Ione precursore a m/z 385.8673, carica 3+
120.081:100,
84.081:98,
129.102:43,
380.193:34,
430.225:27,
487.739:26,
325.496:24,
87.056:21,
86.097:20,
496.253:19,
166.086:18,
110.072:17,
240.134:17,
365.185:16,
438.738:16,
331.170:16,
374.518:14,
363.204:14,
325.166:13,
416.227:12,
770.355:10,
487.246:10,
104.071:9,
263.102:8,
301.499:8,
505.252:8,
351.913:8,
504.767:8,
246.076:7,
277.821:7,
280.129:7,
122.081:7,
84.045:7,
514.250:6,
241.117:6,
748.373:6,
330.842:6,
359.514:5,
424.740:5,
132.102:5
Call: KEKPQQHNF
Confidence in the match: 99%
Next best: none
Modified residues: none; Theoretical neutral mass: 1154.5833 Da; Mass error: -2.8 ppm; Bonds covered: 4 of 8; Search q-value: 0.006; Protein: Transducin beta-like protein 2 (TBL2, Q9Y4P3); Protein positions: 69-77; Organism: Homo sapiens
Fragment matches: F immonium 120.08; K-17 immonium 84.08; precursor-17^3 380.19; b7-17^2 430.23; N immonium 87.06; y1 166.09; H immonium 110.07; b2-18 240.13; b7^2 438.74; y6 770.36; b8-17^2 487.25; y2-17 263.10; y2 280.13; E-18 immonium 84.05; y8^2 514.25; b2-17 241.12

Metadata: The specimen is from Homo sapiens. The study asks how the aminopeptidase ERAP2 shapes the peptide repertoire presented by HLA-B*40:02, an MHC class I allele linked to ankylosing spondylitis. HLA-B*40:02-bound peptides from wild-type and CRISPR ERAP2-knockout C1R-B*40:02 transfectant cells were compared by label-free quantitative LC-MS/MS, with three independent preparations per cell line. Conditions of this sample: strain: HMy2.C1R transfected with HLA-B*40:02; material: B lymphoblastoid cells; extract: HLA class I-bound peptides (W6/32 immunoaffinity, acid elution). The spectra come from peptides that were not subjected to protease digestion. Mass spectrometer: Q Exactive. Fragmentation method: HCD.